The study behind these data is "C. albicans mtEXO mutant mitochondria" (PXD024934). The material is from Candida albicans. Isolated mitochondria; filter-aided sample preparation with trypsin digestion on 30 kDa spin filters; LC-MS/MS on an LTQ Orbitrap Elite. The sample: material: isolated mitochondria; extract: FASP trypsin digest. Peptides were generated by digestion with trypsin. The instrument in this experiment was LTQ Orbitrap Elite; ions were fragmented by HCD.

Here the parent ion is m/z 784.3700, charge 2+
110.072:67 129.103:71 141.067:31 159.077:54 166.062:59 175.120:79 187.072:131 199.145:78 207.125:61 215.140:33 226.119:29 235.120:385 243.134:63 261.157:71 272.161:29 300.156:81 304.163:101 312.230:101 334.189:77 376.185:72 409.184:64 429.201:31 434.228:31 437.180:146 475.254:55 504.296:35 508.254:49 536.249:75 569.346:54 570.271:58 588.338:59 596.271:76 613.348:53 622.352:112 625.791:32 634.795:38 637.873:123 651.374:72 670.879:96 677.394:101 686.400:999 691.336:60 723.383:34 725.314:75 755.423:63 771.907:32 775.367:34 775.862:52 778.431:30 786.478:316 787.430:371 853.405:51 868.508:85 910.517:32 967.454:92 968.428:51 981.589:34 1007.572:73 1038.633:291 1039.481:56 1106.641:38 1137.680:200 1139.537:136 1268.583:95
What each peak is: 159.077 a2, 175.120 y1, 187.072 b2, 272.161 a3, 300.156 b3, 304.163 y2, 429.201 b4, 570.271 y9++, 596.271 y4, 625.791 y10-H2O++, 634.795 y10++, 691.336 y11++, 725.314 y5, 775.367 prec-H2O++, 775.862 prec-NH3++, 853.405 y6, 967.454 y7, 1139.537 y9, 1268.583 y10
Assignment: GEIETANKEYEER (prob. 99%)
Mods: none | Elemental formula: C65H102N18O27 | Monoisotopic mass: 1566.7162 Da | Precursor error: +5.9 ppm | Bond coverage: 9 of 12 | Protein's organism: Candida albicans | Order not fixed by the main ion series: G1-E2, T5-A6, Y10-E11